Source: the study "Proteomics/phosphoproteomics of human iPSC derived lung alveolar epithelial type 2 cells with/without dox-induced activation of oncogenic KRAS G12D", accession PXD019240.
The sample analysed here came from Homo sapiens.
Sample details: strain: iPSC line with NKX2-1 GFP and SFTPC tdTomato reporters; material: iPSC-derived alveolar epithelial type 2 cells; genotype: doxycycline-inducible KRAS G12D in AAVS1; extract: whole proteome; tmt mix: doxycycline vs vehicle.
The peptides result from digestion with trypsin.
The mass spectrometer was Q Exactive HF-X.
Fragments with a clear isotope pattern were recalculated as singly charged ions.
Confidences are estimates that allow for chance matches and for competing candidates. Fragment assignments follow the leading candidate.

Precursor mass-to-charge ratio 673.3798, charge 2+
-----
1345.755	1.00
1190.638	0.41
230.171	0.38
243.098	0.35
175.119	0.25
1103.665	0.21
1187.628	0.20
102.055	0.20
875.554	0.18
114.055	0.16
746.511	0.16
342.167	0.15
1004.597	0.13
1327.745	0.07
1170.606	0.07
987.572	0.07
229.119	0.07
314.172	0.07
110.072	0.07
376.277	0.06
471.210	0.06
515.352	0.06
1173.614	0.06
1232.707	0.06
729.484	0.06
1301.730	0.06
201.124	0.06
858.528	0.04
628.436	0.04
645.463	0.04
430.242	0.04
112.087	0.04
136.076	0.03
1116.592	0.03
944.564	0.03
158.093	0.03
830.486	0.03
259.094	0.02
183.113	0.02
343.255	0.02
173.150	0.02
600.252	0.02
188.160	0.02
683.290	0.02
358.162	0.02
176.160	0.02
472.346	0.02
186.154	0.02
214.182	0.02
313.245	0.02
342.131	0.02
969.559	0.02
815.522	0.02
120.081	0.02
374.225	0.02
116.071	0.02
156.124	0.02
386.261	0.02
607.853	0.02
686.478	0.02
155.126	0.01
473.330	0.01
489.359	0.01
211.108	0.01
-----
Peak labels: 175.119 [y1] | 645.463 [y3] | 746.511 [y4] | 875.554 [y5] | 1004.597 [y6] | 1103.665 [y7] | 1232.707 [y8] | 114.055 [b1] | 243.098 [b2] | 342.167 [b3] | 471.210 [b4] | 600.252 [b5] | 158.093 [y1-NH3] | 515.352 [y2-NH3] | 628.436 [y3-NH3] | 729.484 [y4-NH3] | 858.528 [y5-NH3] | 987.572 [y6-NH3] | 607.853 [y8-H2O²⁺] | 683.290 [b6-H2O] | 314.172 [a3] | 1345.755 [precursor] | 358.162 [internal EVE] | 102.055 [immonium E] | 112.087 [immonium R-NH3] | 230.171 [tag ion]
Putative IDs:
  (ac)-AEVEETLK(tmt)R 99%
Modified residues: acetylation on the N-terminus and a TMT 6/10/11-plex tag on K8; Molecular formula: C55[13C]4H101N14[15N]O20; Theoretical neutral mass: 1344.7452 Da; Intensity explained: 69%; Backbone bonds with an ion: 7 of 8; Observed mass: 1344.745 Da